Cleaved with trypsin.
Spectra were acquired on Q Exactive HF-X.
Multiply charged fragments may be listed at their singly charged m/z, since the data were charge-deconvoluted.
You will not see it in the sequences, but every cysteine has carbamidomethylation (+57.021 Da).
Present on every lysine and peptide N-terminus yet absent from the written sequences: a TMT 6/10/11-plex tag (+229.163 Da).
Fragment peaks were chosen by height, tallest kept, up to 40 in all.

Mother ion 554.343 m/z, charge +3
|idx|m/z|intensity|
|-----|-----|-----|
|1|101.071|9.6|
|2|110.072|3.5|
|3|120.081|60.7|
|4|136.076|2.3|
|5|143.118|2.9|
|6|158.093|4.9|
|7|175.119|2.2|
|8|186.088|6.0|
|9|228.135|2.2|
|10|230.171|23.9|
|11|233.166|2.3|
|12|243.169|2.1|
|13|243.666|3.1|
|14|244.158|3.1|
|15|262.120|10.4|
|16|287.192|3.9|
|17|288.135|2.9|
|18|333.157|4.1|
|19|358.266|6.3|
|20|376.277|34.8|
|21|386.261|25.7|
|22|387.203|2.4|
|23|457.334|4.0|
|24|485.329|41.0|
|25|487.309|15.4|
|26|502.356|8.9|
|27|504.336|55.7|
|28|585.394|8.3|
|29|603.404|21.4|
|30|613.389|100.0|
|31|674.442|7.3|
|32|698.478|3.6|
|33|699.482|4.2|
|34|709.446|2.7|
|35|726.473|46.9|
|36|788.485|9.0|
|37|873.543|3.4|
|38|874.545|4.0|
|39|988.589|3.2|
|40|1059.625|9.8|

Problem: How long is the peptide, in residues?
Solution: 11 residues in total.

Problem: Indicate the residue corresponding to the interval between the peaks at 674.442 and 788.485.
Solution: The observed gap, 114.043, agrees with the residue mass of asparagine (N), 114.043.

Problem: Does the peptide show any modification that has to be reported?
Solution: The answer is no.

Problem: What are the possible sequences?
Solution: GVVQLFNAVQK
P(correct): 99%

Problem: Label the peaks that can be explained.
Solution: 101.071 Q immonium | 120.081 F immonium | 158.093 int. NA-28 | 186.088 int. NA | 228.135 int. VQ | 230.171 cleaved tag | 244.158 y2-17^2+ | 262.120 int. FN | 287.192 b1 | 333.157 int. FNA | 358.266 a2 | 376.277 y1 | 386.261 b2 | 457.334 a3 | 485.329 b3 | 487.309 y2-17 | 504.336 y2 | 585.394 y3-18 | 603.404 y3 | 613.389 b4 | 674.442 y4 | 698.478 a5 | 709.446 b5-17 | 726.473 b5 | 788.485 y5 | 873.543 b6

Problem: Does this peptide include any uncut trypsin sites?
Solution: Zero missed sites.